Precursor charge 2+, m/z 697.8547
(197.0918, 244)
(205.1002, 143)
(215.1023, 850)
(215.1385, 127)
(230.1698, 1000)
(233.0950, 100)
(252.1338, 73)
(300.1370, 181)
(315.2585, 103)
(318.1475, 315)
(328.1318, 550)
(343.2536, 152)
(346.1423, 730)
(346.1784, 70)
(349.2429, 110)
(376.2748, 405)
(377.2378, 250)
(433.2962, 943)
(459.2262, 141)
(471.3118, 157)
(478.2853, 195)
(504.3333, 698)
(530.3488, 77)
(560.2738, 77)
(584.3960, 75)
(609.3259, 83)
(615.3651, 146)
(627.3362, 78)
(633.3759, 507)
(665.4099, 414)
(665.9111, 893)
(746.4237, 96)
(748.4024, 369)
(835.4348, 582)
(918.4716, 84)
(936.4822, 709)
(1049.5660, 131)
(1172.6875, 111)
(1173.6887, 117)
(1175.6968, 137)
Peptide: [Acetyl]-ATMLTSDEAGK[TMT6plex]
Posterior probability: 99%
Alternatives: none
Modified residues: acetylation on the N-terminus and a TMT 6/10/11-plex tag on K11; Molecular formula: C55[13C]4H100N13[15N]O22S; Theoretical neutral mass: 1393.6962 Da; Precursor error: -1.0 ppm; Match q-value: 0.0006; Organism: Drosophila melanogaster; Measured neutral mass: 1393.695 Da; Residues the ladder does not order: A1-T2
Fragment annotation: 376.2748 (y(1)) | 433.2962 (y(2)) | 504.3333 (y(3)) | 633.3759 (y(4)) | 748.4024 (y(5)) | 835.4348 (y(6)) | 936.4822 (y(7)) | 1049.5660 (y(8)) | 215.1023 (b(2)) | 346.1423 (b(3)) | 459.2262 (b(4)) | 560.2738 (b(5)) | 615.3651 (y(4)-H2O) | 918.4716 (y(7)-H2O) | 197.0918 (b(2)-H2O) | 328.1318 (b(3)-H2O) | 318.1475 (a(3)) | 205.1002 (int TM-CO) | 215.1385 (int LT) | 233.0950 (int TM) | 346.1784 (int TML) | 230.1698 (whole tag)

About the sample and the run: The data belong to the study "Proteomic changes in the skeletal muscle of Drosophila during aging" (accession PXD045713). Taxonomy: Drosophila melanogaster. The sample: run type: fraction series; strain: w1118; material: thorax (skeletal muscle), male; mixed conditions: age 1 week and 8 weeks; fraction: 1. The proteins were cleaved with trypsin. Mass spectrometer Orbitrap Fusion, fragmentation HCD.